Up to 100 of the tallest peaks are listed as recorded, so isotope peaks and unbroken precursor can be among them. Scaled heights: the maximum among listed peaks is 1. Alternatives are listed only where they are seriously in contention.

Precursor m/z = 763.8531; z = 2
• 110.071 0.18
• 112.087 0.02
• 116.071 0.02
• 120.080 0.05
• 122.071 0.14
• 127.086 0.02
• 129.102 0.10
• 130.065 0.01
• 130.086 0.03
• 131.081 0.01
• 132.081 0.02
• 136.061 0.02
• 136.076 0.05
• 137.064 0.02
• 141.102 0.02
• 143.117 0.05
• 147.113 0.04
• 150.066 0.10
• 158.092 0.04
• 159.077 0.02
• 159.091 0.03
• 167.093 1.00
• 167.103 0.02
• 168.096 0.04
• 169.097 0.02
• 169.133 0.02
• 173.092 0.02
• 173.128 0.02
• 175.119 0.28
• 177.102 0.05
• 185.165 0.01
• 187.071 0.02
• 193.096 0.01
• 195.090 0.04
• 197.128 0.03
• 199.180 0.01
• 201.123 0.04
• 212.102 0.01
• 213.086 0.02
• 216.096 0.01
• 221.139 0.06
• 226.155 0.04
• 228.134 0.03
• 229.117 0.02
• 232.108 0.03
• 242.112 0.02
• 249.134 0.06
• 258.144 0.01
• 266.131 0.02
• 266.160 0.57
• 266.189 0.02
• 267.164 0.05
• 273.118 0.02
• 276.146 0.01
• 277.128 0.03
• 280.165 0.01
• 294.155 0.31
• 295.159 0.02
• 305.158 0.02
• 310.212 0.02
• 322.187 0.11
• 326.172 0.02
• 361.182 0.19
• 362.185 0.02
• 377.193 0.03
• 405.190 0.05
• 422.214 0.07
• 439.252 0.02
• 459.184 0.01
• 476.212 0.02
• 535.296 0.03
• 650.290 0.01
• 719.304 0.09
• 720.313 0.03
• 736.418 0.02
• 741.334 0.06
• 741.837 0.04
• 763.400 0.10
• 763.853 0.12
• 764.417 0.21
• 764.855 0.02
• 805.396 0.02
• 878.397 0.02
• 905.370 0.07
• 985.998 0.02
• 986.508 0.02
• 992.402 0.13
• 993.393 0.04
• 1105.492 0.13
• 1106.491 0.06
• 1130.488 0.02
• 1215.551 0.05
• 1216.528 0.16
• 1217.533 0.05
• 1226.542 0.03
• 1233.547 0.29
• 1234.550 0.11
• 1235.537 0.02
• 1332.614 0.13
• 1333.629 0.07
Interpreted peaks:
175.119	y1 +R
361.182	y3 +AD
476.212	y4 +D
719.304	y6 +GW
905.370	y8 +GE
992.402	y9 +S
1105.492	y10 +L
1233.547	y11 +Q
1332.614	y12 +V
195.090	b1 +(+57.02)-H
294.155	b2 +V
422.214	b3 +Q
535.296	b4 +L
158.092	y1-NH3
273.118	y2-NH3
459.184	y4-NH3
1215.551	y11-H2O
1216.528	y11-NH3
276.146	b2-H2O
405.190	b3-NH3
167.093	a1
266.160	a2
763.853	prec²⁺
159.077	int. GE-CO
173.128	int. LS-CO
187.071	int. GE
201.123	int. LS
228.134	int. VQ
258.144	int. LSG
110.071	imm(H)
112.087	imm(R-NH3)
159.091	imm(W)
168.096	a1+i
267.164	a2+i
295.159	b2+i
362.185	y3+i
720.313	y6+i
1106.491	y10+i
1217.533	y11-NH3+i
1234.550	y11+i
ID: (+57.02)-HVQLSGEGWDADR, probability 0.55; or H(+57.02)VQLSGEGWDADR, probability 0.35
Organism: Escherichia coli
Neutral mass: 1525.692 Da

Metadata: The sample is from Escherichia coli. The enzyme used for digestion was trypsin. Instrument: Q Exactive, HCD.